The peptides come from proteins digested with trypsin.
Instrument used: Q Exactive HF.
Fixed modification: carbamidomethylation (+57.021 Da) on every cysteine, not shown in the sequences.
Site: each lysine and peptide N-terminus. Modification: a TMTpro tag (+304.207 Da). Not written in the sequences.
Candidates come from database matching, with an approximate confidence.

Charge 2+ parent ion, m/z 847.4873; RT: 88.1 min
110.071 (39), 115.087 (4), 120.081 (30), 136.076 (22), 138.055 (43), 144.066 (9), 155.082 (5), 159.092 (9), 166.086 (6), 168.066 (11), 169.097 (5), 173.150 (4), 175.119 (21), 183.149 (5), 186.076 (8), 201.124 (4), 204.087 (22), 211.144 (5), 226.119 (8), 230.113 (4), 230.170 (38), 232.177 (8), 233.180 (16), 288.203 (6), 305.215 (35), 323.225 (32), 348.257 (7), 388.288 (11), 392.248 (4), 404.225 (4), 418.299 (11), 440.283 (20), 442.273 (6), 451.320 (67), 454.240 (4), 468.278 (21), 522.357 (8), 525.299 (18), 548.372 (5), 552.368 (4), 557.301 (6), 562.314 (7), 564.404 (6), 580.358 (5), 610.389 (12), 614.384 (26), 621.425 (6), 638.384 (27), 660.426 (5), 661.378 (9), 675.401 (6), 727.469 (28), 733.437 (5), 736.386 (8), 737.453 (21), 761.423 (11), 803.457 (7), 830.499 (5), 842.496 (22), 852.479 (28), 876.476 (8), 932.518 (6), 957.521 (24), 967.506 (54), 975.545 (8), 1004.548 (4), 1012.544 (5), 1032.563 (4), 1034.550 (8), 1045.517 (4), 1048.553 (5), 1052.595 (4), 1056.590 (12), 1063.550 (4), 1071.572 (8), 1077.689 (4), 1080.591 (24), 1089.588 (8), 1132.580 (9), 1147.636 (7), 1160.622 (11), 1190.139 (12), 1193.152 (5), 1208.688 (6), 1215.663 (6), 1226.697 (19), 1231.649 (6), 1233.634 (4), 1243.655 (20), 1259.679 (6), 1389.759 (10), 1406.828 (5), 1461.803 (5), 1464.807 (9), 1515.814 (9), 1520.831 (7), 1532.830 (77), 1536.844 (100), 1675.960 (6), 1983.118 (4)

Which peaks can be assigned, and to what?
451.320	y1+
967.506	b6+
305.215	whole tag
727.469	y3+
852.479	b5+
638.384	b3+
614.384	y2+
957.521	y5+
1080.591	b7+
842.496	y4+
136.076	immonium Y
737.453	b4+
468.278	b1+
1243.655	b8+
440.283	a1+
1226.697	y8+
525.299	b2+
1056.590	y6+
610.389	a3+
1215.663	a8+
1208.688	y8-H2O+
1052.595	a7+

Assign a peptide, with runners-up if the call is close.
YGLVDDLYK (0.99)

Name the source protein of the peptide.
Attractin-like protein 1 (Atrnl1, A0A8I5Y1Z3), residues 494 to 502 (other genes whose proteins hold it: 1).